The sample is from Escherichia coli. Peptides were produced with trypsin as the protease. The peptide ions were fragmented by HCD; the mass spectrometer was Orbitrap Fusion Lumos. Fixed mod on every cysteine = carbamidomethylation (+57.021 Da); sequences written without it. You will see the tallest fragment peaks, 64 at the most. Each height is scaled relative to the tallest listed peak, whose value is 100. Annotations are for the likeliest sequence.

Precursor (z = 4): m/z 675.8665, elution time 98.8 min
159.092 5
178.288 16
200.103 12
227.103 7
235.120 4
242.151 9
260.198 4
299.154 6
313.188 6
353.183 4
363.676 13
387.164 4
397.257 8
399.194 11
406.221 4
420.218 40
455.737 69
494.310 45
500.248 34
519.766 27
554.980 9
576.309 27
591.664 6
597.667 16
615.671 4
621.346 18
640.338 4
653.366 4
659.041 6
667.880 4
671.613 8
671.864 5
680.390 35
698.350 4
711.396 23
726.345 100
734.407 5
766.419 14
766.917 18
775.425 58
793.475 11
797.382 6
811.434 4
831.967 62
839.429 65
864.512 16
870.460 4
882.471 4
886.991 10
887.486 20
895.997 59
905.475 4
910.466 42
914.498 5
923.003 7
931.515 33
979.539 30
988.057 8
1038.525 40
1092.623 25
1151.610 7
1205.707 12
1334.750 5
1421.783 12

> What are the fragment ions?
260.198 y2; 397.257 y3; 494.310 y4; 680.390 y5; 793.475 y6; 864.512 y7; 979.539 y8; 1092.623 y9; 1205.707 y10; 1334.750 y11; 667.880 y11 2+; 1421.783 y12; 711.396 y12 2+; 775.425 y13 2+; 831.967 y14 2+; 554.980 y14 3+; 895.997 y15 2+; 597.667 y15 3+; 931.515 y16 2+; 621.346 y16 3+; 988.057 y17 2+; 659.041 y17 3+; 734.407 y19 3+; 387.164 b3; 500.248 b4; 299.154 b5 2+; 726.345 b6; 363.676 b6 2+; 839.429 b7; 420.218 b7 2+; 910.466 b8; 455.737 b8 2+; 1038.525 b9; 519.766 b9 2+; 1151.610 b10; 576.309 b10 2+; 640.338 b11 2+; 766.419 y13-H2O 2+; 766.917 y13-NH3 2+; 886.991 y15-H2O 2+; 887.486 y15-NH3 2+; 923.003 y16-NH3 2+; 698.350 a6; 811.434 a7; 882.471 a8; 671.613 prec-NH3 4+; 200.103 internal AQ; 227.103 internal PE; 235.120 internal PH; 242.151 internal QL; 313.188 internal LAQ; 159.092 immonium W; 671.864 prec-NH3 4+ iso1

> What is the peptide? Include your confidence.
DRDIPELAQLQSEILDAIWPHLK
Certainty: 0.99

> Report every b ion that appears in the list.
b3, b4, b5, b6, b7, b8, b9, b10 and b11.